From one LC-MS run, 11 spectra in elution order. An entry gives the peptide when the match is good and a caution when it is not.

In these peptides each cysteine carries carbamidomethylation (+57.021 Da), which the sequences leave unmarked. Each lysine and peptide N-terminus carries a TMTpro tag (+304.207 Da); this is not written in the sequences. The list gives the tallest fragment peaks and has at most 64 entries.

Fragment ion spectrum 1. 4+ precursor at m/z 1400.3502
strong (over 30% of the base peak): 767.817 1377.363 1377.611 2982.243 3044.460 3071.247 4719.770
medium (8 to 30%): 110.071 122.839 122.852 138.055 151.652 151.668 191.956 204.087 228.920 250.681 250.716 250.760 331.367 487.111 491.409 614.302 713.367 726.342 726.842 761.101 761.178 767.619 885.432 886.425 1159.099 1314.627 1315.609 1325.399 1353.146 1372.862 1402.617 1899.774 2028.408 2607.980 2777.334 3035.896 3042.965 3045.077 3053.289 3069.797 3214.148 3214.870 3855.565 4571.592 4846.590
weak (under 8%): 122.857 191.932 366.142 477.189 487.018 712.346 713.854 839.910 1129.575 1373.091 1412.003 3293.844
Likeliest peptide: none found

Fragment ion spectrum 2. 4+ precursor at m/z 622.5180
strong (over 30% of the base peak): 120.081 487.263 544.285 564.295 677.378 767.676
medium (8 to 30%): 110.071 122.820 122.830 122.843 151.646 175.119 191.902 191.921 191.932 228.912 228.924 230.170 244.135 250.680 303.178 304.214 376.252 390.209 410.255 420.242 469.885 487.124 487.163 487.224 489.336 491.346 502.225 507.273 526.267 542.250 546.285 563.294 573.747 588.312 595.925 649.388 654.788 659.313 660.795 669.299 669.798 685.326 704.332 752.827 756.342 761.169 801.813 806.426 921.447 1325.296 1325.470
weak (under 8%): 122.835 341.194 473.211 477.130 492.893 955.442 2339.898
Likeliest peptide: not identified

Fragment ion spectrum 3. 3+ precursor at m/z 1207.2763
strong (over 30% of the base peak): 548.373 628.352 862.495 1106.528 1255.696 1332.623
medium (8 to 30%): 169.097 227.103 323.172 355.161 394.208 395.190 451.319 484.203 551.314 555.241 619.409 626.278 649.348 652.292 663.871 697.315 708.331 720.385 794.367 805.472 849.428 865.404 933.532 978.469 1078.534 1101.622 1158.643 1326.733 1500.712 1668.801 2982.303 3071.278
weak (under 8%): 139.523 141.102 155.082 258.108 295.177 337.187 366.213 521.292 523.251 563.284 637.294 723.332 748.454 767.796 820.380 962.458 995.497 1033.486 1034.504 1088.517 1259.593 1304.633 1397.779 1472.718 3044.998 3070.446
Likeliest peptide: SEGAAEEQPEPAPAPEQEAAAPGPAAGGEAPK (almost certain)
Explained intensity: 85%; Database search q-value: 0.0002; Source protein: Brain acid soluble protein 1 (Basp1, Q91XV3); Order not fixed by the main ion series: S1-E2, G3-A4, P9-E10, P11-A12, P13-A14, P15-A19, P24-A25
Fragment annotation:
- int PA-CO, 141.102
- int PG, 155.082
- int PA, 169.097
- int PE, 227.103
- int EQ, 258.108
- int APGP, 323.172
- int PAPA, 337.187
- int EQP, 355.161
- y4-NH3++, 366.213
- int PGPAA, 394.208
- int PEPA, 395.190
- y1, 451.319
- int EEQP, 484.203
- b2, 521.292
- int PAPEQ, 523.251
- y2, 548.373
- y9++, 551.314
- int PEQEA, 555.241
- int PEPAPA, 563.284
- y3, 619.409
- int PEQEAA, 626.278
- y11++, 628.352
- b4, 649.348
- int PAPEQE, 652.292
- y12++, 663.871
- b5, 720.385
- y4, 748.454
- y5, 805.472
- b6, 849.428
- y6, 862.495
- y7, 933.532
- b7, 978.469
- a8, 1078.534
- b8-H2O, 1088.517
- y9, 1101.622
- b8, 1106.528
- y10, 1158.643
- y11, 1255.696
- a10, 1304.633
- y12, 1326.733
- b10, 1332.623
- y13, 1397.779
- a12, 1472.718
- b12, 1500.712
- b14, 1668.801

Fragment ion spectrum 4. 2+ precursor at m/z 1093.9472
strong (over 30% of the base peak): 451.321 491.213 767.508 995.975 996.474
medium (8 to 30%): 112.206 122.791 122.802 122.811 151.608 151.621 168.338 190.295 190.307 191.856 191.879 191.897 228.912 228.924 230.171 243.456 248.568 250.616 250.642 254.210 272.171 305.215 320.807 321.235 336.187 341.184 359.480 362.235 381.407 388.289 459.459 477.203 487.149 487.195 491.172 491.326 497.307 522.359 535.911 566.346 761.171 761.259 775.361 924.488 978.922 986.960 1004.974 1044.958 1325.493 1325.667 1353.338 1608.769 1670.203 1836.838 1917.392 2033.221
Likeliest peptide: GY(ph)S(ph)CDSESGVDDK (less likely); GY(ph)SCDS(ph)ESGVDDK (less likely); GYS(ph)CDS(ph)ESGVDDK (less likely)
Positional isomers that this scan does not fully resolve.
Fragment annotation for the leading candidate:
- cleaved tag, 305.215
- b1, 362.235
- y1, 451.321
- y2, 566.346
- y6, 924.488
- parent-H3PO4++, 1044.958

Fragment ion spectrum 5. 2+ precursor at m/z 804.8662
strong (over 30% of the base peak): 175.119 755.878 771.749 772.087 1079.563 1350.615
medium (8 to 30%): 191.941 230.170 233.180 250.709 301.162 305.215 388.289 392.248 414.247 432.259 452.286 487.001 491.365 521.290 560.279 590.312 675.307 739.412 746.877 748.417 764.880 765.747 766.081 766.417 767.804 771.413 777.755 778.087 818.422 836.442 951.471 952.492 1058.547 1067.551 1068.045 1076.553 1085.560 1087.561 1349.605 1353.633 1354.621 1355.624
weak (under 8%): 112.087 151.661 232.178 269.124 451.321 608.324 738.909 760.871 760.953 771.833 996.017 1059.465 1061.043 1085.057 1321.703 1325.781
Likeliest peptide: FSLS(ph)DDQQER (about even); FS(ph)LSDDQQER (less likely)
Positional isomers that this scan does not fully resolve.
Fragment annotation for the leading candidate:
- imm(R-NH3), 112.087
- y1, 175.119
- cleaved tag, 305.215
- b1, 452.286
- y4, 560.279
- y5, 675.307
- parent-H3PO4++, 755.878
- b5-H3PO4, 836.442
- b6-H3PO4, 951.471
- y9-H3PO4, 1059.465

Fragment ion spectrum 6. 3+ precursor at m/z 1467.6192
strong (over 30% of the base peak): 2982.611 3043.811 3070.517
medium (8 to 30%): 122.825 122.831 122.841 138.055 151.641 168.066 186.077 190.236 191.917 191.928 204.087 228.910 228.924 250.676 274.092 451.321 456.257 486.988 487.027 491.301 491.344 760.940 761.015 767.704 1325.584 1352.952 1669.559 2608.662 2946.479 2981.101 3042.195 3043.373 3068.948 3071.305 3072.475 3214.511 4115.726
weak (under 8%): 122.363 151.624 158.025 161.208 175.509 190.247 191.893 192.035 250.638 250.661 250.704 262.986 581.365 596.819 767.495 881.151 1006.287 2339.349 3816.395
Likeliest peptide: unidentified

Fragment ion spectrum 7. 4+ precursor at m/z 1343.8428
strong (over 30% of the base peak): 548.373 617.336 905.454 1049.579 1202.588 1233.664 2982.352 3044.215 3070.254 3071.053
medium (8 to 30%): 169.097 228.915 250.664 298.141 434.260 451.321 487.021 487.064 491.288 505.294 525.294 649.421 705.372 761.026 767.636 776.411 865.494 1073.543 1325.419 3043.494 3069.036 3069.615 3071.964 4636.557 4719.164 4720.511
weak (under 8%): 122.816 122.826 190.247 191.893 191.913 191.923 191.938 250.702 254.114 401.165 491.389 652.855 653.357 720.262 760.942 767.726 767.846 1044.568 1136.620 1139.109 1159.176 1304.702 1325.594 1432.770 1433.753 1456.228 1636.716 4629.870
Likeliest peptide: no reliable match

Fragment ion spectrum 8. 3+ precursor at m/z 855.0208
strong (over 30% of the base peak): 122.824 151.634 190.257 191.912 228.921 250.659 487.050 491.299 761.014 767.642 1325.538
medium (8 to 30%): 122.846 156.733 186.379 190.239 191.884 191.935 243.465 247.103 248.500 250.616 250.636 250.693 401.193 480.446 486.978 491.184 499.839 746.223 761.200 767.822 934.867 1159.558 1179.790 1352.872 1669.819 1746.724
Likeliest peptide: unknown

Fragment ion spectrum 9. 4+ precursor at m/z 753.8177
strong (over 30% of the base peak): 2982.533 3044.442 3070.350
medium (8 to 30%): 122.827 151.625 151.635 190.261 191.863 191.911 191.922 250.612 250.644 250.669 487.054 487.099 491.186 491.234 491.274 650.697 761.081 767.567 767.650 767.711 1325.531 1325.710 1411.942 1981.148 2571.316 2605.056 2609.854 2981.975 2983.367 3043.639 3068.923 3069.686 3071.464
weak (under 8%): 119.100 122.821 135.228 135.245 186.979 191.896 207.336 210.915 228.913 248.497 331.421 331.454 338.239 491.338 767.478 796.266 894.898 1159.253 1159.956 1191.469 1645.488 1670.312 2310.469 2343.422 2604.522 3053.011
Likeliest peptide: unidentified

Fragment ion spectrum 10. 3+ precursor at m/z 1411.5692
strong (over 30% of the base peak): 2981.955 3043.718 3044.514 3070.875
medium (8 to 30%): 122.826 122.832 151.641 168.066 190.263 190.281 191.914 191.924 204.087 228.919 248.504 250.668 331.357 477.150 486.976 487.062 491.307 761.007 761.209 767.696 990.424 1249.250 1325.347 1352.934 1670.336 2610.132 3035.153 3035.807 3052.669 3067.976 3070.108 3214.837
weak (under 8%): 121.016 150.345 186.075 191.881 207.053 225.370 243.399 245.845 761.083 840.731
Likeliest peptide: no reliable match

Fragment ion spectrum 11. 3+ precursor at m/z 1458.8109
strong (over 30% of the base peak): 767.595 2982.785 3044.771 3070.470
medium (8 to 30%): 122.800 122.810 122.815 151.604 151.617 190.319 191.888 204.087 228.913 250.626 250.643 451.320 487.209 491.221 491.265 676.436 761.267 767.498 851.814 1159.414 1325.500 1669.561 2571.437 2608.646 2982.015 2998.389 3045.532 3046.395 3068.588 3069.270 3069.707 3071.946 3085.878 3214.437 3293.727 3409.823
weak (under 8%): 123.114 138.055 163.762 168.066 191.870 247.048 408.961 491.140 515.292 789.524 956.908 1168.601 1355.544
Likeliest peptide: no reliable match

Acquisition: Material from Mus musculus was analysed. Experimental condition: material: whole brain; time: postnatal day 21; extract: phosphopeptide immunoaffinity enrichment. The proteins had been digested by trypsin. Tandem mass spectra were obtained on Orbitrap Fusion by means of HCD fragmentation.